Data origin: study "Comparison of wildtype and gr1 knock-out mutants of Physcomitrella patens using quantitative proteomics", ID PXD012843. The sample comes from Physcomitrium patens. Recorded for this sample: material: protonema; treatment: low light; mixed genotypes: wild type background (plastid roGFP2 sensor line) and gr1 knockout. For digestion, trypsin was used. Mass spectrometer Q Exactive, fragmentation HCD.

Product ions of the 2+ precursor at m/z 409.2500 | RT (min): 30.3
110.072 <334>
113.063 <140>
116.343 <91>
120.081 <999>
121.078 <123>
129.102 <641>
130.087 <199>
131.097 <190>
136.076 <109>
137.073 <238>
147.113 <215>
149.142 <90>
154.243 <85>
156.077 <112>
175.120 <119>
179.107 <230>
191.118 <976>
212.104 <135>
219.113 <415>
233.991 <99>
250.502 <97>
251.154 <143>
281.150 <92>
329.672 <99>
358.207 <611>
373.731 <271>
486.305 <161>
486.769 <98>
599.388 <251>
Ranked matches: {"AFIKPNK": "99%"}
PTMs: none | Theoretical neutral mass: 816.4858 Da | Share of listed intensity explained: 66% | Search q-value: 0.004 | Measured neutral mass: 816.485 Da
Interpreted peaks:
| m/z | ion |
|---|---|
| 147.113 | y1+ |
| 358.207 | y3+ |
| 486.305 | y4+ |
| 599.388 | y5+ |
| 373.731 | y6++ |
| 219.113 | b2+ |
| 129.102 | y1-H2O+ |
| 130.087 | y1-NH3+ |
| 191.118 | a2+ |
| 212.104 | internal PN |
| 120.081 | F immonium |